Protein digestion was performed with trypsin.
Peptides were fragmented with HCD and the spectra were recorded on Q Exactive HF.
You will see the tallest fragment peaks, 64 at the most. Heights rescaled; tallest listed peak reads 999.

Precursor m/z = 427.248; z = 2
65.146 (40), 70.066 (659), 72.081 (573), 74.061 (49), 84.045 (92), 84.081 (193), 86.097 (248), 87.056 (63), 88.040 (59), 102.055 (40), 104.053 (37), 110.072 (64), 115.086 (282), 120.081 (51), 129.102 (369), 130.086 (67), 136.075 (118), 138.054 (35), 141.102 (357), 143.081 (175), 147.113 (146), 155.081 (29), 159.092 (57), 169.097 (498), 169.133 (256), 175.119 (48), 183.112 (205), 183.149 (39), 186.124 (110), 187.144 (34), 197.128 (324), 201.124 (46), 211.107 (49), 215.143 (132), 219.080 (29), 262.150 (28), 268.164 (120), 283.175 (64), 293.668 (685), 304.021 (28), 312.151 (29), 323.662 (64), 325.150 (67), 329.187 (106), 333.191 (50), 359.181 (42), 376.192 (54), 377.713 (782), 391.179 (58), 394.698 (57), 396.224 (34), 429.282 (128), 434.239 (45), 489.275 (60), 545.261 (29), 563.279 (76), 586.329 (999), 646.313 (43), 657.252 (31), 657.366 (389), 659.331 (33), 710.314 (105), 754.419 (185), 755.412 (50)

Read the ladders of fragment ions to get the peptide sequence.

With m/z 427.248 and charge 2+, the precursor has a neutral mass of 852.481 Da.

Series: y; read from: C-terminus; start: water plus a proton (19.018):
y1 175.119: +156.101 = R
y2 262.150: +87.031 = S
y3 376.192: +114.042 = N
y4 489.275: +113.083 = L/I
y5 586.329: +97.054 = P
y6 657.366: +71.037 = A
y7 754.419: +97.053 = P
From the last y ion to the intact peptide (MH+): 99.07 = V

Reading from the N-terminal end, the b series starts at a proton (1.007):
b2 197.128: +196.121 = a gap consistent with P + V
b3 268.164: +71.036 = A

This spectrum was matched to VPAPLNSR, which has a computed mass of 852.482 Da. These steps cannot tell L from I.

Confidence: 99%
Peak identities: 70.066 -> immonium P, 72.081 -> immonium V, 86.097 -> immonium L/I, 87.056 -> immonium N, 141.102 -> internal PA-CO, 169.097 -> internal PA, 169.133 -> a2, 175.119 -> y1, 197.128 -> b2, 262.150 -> y2, 268.164 -> b3, 293.668 -> y5++, 329.187 -> y6++, 376.192 -> y3, 377.713 -> y7++, 396.224 -> internal APLN, 489.275 -> y4, 586.329 -> y5, 657.366 -> y6, 754.419 -> y7